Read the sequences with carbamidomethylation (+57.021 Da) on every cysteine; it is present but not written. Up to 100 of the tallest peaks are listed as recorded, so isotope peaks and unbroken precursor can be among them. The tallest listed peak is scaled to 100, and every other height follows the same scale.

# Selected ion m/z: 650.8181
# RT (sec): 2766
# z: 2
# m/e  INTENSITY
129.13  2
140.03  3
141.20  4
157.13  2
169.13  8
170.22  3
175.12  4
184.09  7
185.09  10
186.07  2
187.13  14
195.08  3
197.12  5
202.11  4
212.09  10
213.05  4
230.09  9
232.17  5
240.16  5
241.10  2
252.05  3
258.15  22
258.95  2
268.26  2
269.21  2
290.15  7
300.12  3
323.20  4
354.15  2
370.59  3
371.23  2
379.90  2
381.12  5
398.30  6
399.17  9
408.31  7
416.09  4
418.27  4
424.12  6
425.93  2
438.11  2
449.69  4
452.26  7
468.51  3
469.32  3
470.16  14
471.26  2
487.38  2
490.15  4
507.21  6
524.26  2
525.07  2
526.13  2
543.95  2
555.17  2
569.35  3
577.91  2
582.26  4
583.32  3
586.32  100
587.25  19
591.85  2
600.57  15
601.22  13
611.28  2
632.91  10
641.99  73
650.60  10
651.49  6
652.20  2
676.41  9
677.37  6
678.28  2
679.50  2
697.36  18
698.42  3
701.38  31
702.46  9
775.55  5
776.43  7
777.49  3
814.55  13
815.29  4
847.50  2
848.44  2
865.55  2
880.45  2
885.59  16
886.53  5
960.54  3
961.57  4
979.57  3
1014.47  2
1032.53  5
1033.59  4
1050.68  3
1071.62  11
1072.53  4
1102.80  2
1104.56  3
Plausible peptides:
1. QTGEAIDPAWGR (99%)
Formula: C56H85N17O19
Calculated mass: 1299.6208 Da
Backbone bonds with an ion: 8 of 11
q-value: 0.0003
Peaks accounted for:
175.12: y1
232.17: y2
418.27: y3
586.32: y5
701.38: y6
814.55: y7
885.59: y8
1071.62: y10
230.09: b2
487.38: b5
600.57: b6
569.35: y5-NH3
212.09: b2-H2O
398.30: b4-H2O
399.17: b4-NH3
469.32: b5-H2O
470.16: b5-NH3
697.36: b7-H2O
865.55: b9-H2O
202.11: a2
641.99: parent-H2O 2+
587.25: y5 iso1
702.46: y6 iso1
886.53: y8 iso1
1072.53: y10 iso1

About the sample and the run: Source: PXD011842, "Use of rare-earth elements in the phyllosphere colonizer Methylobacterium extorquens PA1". Taxonomy: Methylorubrum extorquens PA1. The sample: strain: PA1; material: bacterial cells. Digestion protease: trypsin. The fragmentation method was HCD, and the measurements were made on Orbitrap Fusion. The fragment scans are low resolution (about ±0.5 m/z).